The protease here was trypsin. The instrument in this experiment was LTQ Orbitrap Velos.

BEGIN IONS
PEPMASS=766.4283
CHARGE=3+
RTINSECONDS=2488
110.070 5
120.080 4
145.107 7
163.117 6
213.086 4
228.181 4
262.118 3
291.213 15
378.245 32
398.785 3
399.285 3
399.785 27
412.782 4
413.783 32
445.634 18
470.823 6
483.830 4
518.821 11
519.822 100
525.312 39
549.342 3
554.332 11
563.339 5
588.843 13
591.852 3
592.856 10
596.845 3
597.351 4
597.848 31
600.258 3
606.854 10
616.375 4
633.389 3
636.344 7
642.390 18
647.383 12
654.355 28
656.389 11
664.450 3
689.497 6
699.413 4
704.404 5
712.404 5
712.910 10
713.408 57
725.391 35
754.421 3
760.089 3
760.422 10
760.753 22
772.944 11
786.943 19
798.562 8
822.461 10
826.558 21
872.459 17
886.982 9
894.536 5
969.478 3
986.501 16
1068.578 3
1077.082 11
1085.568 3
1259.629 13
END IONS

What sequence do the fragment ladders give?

The precursor, m/z 766.4283 with charge state 3+, has neutral mass 2296.263 Da.

Series: y; read from: C-terminus; start: water plus a proton (19.018):
y1 291.213: +272.195 = K(+144.10)
y2 378.245: +87.032 = S
y3 525.312: +147.067 = F
y4 654.355: +129.043 = E
y5 725.391: +71.036 = A
y6 872.459: +147.068 = F
y7 986.501: +114.042 = N
y8 1085.568: +99.067 = V
y10 1259.629: +174.061 = a gap consistent with S + S
From: last y ion; to: whole peptide (MH+); difference: 1037.64 = residues left unassigned

For the b series, read from the N-terminus and start from a proton (1.007):
b2 689.497: +688.490 = a gap consistent with K(+144.10) + K(+144.10), after taking off the terminal +144.10
b3 826.558: +137.061 = H

The complement of y 1259.629 lies 212.09 from b 826.558: a gap that fits D + P (order open)

Partial sequence: (688.490 Da)H(212.09 Da)(174.061 Da)VNFAEFSK[+144.1021].

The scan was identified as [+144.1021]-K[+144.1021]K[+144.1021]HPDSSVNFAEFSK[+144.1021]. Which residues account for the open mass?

688.490: [+144.1021]-K[+144.1021]K[+144.1021], 688.496 by calculation
212.09: PD, 212.080 by calculation
174.061: SS, 174.064 by calculation
Its calculated mass is 2296.266 Da, and the precursor gives 2296.263.

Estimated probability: 99%
Ions assigned:
110.070 immonium H
120.080 immonium F
145.107 tag ion
213.086 internal PD
262.118 internal NF
291.213 y1+
378.245 y2+
413.783 b3++
519.822 b5++
525.312 y3+
554.332 b6-H2O++
563.339 b6++
597.848 b7-H2O++
600.258 internal PDSSVN
606.854 b7++
636.344 y4-H2O+
647.383 b8-H2O++
654.355 y4+
656.389 b8++
689.497 b2+
704.404 b9-H2O++
713.408 b9++
725.391 y5+
760.422 prec-H2O+++
760.753 prec-NH3+++
786.943 b10++
798.562 a3+
822.461 b11++
826.558 b3+
872.459 y6+
886.982 b12++
969.478 y7-NH3+
986.501 y7+
1085.568 y8+
1259.629 y10+